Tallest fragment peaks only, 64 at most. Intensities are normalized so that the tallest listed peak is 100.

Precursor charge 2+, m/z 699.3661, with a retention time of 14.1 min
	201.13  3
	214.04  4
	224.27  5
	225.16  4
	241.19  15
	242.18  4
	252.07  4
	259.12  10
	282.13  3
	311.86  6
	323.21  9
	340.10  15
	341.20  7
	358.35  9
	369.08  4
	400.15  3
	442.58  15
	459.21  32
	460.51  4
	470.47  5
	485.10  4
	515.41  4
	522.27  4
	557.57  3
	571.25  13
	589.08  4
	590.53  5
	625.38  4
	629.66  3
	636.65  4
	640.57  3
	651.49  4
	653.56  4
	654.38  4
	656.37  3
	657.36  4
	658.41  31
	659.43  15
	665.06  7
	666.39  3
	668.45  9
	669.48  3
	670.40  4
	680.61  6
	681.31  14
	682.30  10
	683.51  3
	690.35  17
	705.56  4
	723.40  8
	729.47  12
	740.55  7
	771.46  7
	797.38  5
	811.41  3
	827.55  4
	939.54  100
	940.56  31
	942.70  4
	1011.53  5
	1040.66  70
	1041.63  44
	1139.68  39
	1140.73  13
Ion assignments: y5 = 571.25; y6 = 658.41; y7 = 729.47; y9 = 939.54; y9(2+) = 470.47; y10 = 1040.66; y11 = 1139.68; b2 = 259.12; b3 = 358.35; b4 = 459.21; b7 = 740.55; b8 = 827.55; b2-H2O = 241.19; b3-H2O = 340.10; b6-H2O = 651.49; b7-NH3 = 723.40; prec-H2O(2+) = 690.35; y6 iso1 = 659.43; y9 iso1 = 940.56; y10 iso1 = 1041.63; y11 iso1 = 1140.73
What it could be:
1. [Carbamidomethyl]-NSVTPLASPEPTK - uncertain, 60%
2. none of these - uncertain, 40%
Measured neutral mass: 1396.718 Da

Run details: Source species: Mus musculus. Experimental condition: strain: Neuro2A; material: cells; extract: anti-FLAG immunoprecipitate, SDS-PAGE gel. Digested with trypsin. Mass spectrometer LTQ Orbitrap, fragmentation CID. Low-resolution MS/MS; allow 0.5 m/z on fragment masses.